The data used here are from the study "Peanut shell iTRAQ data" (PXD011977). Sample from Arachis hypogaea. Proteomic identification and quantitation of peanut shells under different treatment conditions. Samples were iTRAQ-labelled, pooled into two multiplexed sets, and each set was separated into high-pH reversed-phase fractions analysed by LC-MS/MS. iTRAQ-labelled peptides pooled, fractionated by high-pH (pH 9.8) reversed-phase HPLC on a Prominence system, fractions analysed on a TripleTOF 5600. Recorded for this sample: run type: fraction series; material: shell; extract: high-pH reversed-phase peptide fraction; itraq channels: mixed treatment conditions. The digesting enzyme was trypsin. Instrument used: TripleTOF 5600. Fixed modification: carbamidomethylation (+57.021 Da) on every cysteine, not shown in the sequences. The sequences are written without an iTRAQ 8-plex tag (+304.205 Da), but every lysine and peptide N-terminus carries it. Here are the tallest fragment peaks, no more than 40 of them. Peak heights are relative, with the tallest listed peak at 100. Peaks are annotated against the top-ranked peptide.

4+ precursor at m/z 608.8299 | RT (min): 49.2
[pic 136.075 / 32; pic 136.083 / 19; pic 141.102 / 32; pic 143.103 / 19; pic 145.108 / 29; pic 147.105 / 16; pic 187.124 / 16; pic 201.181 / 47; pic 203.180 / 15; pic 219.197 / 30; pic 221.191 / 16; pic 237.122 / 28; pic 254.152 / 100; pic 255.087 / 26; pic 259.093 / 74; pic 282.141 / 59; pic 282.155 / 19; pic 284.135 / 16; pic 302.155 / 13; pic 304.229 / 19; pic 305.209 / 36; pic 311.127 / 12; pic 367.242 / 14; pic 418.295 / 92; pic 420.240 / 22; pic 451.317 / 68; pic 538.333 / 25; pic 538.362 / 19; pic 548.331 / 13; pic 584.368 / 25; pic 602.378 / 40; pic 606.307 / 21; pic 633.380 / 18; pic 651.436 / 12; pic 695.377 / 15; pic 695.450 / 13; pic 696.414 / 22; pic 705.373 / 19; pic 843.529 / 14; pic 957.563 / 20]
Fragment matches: 451.317 (y1 +K); 695.377 (y3 +ED); 418.295 (b1 +L); 602.378 (b3 +PS); 843.529 (b5 +IQ); 957.563 (b6 +N); 548.331 (y2-H2O); 584.368 (b3-H2O); 136.075 (immonium Y); 305.209 (cleaved tag)
Suggested sequence: LPSIQNIIYFEDEDK (very likely)
Mods: only the fixed ones
Formula: C97[13C]14H174N24[15N]2O34
Calculated mass: 2431.3096 Da
Matched intensity: 31%
Bond coverage: 6 of 14
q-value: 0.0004
Measured neutral mass: 2431.290 Da
Order not shown by the fragments: P2-S3, I4-Q5, I7-D12, E13-D14